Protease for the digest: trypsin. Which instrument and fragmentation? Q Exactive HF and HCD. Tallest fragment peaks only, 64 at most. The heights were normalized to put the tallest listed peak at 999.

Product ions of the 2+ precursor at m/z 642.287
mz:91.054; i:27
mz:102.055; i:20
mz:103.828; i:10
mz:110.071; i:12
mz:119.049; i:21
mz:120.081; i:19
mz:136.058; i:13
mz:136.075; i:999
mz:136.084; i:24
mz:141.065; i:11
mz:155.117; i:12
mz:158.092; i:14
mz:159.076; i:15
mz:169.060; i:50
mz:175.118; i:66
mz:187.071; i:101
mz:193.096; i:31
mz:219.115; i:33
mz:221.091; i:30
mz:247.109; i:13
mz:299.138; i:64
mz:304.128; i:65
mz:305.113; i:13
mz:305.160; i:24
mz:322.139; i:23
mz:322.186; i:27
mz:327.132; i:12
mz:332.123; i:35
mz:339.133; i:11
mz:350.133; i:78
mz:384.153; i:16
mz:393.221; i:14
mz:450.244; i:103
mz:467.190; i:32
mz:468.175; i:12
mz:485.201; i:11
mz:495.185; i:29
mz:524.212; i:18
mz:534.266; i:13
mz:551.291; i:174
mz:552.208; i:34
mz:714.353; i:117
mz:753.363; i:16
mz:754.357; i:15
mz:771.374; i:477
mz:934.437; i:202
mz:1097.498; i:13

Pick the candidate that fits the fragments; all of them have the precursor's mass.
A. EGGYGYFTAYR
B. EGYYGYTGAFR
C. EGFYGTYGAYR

Best fit: B

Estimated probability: 99%
What each peak is:
175.118,y1
322.186,y2
393.221,y3
450.244,y4
551.291,y5
714.353,y6
771.374,y7
934.437,y8
1097.498,y9
187.071,b2
350.133,b3
158.092,y1-NH3
305.160,y2-NH3
534.266,y5-NH3
753.363,y7-H2O
169.060,b2-H2O
332.123,b3-H2O
495.185,b4-H2O
552.208,b5-H2O
102.055,a1
159.076,a2
322.139,a3
193.096,internal GY-CO
221.091,internal GY
299.138,internal YY-CO
327.132,internal YY
384.153,internal GYY
485.201,internal YGYT
120.081,immonium F
136.075,immonium Y